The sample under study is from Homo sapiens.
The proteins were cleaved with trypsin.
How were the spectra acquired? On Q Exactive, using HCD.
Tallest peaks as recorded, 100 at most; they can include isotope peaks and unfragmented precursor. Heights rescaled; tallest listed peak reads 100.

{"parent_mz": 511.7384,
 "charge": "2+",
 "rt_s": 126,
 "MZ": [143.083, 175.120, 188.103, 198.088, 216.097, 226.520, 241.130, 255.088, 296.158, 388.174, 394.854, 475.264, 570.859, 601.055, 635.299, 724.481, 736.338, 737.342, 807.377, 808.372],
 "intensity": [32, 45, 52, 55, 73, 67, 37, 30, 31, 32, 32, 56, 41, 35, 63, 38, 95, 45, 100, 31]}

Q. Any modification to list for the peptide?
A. Yes: carbamidomethylation on C5.

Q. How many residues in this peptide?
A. Residues: 9.

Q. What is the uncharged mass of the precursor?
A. By the relation M = (m/z − 1.00728) × 2, M is 1021.462 Da.

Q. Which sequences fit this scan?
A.
* NTATC(+57.02)ATQR (prob. 99%)

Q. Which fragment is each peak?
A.
175.120: y1
475.264: y4
635.299: y5
736.338: y6
807.377: y7
216.097: b2
198.088: b2-H2O
188.103: a2
737.342: y6+i

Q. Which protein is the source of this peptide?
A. Islet amyloid polypeptide (IAPP, P10997), residues 36 to 44.

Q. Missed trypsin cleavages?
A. None present.

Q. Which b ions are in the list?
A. b2.

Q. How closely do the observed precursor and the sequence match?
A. Expected m/z 511.7378; deviation +1.1 ppm.